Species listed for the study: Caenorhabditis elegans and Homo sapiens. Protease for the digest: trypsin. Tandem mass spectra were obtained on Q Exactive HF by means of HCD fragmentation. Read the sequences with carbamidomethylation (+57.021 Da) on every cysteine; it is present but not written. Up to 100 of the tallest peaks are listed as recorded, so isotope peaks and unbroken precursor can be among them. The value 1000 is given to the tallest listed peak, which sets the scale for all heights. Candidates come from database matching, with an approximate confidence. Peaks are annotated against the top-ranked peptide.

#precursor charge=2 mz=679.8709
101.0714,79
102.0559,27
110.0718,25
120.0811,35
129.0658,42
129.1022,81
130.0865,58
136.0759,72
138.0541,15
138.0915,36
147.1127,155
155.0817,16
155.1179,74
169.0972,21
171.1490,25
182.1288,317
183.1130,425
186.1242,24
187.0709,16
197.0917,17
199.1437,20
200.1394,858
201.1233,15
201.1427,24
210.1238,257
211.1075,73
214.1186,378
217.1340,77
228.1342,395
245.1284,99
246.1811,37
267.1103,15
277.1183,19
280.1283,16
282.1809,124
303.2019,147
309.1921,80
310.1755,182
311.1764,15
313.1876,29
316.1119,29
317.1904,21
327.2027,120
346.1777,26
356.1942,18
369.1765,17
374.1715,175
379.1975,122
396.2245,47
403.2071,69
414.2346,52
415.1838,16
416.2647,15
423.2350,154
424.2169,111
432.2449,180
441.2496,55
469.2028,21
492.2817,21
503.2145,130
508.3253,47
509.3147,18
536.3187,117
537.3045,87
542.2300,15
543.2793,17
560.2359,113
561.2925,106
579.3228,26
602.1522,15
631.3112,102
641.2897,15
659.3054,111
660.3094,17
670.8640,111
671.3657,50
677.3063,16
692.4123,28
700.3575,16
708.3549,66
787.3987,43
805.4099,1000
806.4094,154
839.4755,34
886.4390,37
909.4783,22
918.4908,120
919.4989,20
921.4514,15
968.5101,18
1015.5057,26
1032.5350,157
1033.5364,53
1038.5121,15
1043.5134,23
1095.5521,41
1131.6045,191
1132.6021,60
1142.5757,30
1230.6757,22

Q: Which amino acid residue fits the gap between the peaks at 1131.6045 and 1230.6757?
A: With a residue mass of 99.0684, valine (V) matches the gap of 99.0712.

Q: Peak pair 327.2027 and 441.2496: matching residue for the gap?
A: It works out to 114.0469, which fits asparagine (N) (residue mass 114.0429).

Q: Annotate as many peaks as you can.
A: 805.4099 y7, 200.1394 a2, 228.1342 b2, 214.1186 internal VN, 210.1238 b2-H2O, 1131.6045 y10, 310.1755 b3-NH3, 432.2449 y4, 374.1715 internal PFE, 1032.5350 y9, 147.1127 y1, 423.2350 b4-H2O, 806.4094 y7 13C, 303.2019 y3, 503.2145 internal PFEE, 918.4908 y8, 327.2027 b3, 536.3187 b5-H2O, 560.2359 internal PFEEG, 424.2169 b4-NH3, 670.8640 precursor-H2O++, 659.3054 internal PFEEGV, 561.2925 y5, 245.1284 internal PF, 537.3045 b5-NH3, 129.1022 y1-H2O, 309.1921 b3-H2O, 101.0714 a1, 217.1340 internal PF-CO, 211.1075 b2-NH3, 403.2071 y7++, 708.3549 y6, 1132.6021 y10 13C, 130.0865 y1-NH3, 441.2496 b4, 1033.5364 y9 13C, 414.2346 y4-H2O, 671.3657 precursor-H2O++ 13C, 787.3987 y7-H2O, 1095.5521 b10-H2O, 246.1811 y2, 120.0811 Imm-F, 316.1119 internal EEG, 313.1876 internal VVN, 102.0559 Imm-E, 1015.5057 y9-NH3, 171.1490 internal VV-CO, 186.1242 internal VN-CO, 201.1427 a2 13C, 909.4783 b8-H2O, 1230.6757 y11, 919.4989 y8 13C, 199.1437 internal VV, 277.1183 internal FE, 660.3094 internal PFEEGV 13C, 543.2793 y5-H2O, 187.0709 internal EG, 415.1838 internal EEGV, 311.1764 b3-NH3 13C

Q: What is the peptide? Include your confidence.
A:
  QVVNIPFEEGVK, probability 0.99

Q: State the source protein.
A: ATP synthase F(0) complex subunit e, mitochondrial (CELE_R04F11.2, Q21732, Caenorhabditis elegans), residues 85 to 96.

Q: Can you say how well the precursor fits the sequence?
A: theoretical_mz=679.8694; error=+2.3 ppm.